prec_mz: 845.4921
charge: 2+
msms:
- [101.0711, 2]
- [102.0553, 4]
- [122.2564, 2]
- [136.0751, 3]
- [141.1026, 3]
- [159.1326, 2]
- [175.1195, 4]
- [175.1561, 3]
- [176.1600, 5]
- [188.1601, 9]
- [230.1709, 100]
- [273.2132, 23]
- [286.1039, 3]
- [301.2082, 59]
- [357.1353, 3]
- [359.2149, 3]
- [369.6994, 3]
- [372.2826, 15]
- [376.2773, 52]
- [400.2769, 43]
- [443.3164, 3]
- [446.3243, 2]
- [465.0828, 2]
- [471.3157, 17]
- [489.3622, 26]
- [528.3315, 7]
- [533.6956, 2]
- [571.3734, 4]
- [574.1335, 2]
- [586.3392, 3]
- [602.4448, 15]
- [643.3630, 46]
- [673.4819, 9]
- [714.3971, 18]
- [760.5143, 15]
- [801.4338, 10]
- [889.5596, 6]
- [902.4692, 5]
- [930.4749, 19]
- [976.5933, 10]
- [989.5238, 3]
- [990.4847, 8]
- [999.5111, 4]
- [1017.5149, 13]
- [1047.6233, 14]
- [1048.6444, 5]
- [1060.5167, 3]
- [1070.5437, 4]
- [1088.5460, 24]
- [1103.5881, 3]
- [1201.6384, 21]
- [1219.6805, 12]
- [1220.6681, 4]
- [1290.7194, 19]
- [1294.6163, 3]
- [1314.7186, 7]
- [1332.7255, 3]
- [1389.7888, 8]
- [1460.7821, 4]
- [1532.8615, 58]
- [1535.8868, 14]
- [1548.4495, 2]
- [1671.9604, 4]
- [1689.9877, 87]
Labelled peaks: 376.2773: y1; 489.3622: y2; 602.4448: y3; 673.4819: y4; 760.5143: y5; 889.5596: y6; 976.5933: y7; 1047.6233: y8; 1219.6805: y10; 1290.7194: y11; 1389.7888: y12; 301.2082: b1; 400.2769: b2; 471.3157: b3; 528.3315: b4; 643.3630: b5; 714.3971: b6; 801.4338: b7; 930.4749: b8; 1017.5149: b9; 1088.5460: b10; 1201.6384: b11; 1314.7186: b12; 999.5111: b9-H2O; 1070.5437: b10-H2O; 273.2132: a1; 372.2826: a2; 443.3164: a3; 1689.9877: precursor; 102.0553: immonium E; 230.1709: tag ion
Rank 1: [TMT6plex]-AVAGDASESALLK[TMT6plex] (prob. 99%)
Mods: a TMT 6/10/11-plex tag on the N-terminus and a TMT 6/10/11-plex tag on K13 | Calculated monoisotopic mass: 1688.9714 Da | Precursor mass error: -1.1 ppm | Matched intensity: 80% | Bonds covered: 12 of 12 | From protein: Sodium/potassium-transporting ATPase subunit alpha-1 (Atp1a1, Q8VDN2) | Protein positions: 446-458 | Precursor neutral mass: 1688.970 Da

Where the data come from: The analysed material came from Mus musculus. Recorded for this sample: material: brain myelin; mixed conditions: wild type and FA2H knockout at 6, 13 and 17 months. enzyme=trypsin. The instrument in this experiment was LTQ Orbitrap Velos. Fragments with a clear isotope pattern were recalculated as singly charged ions.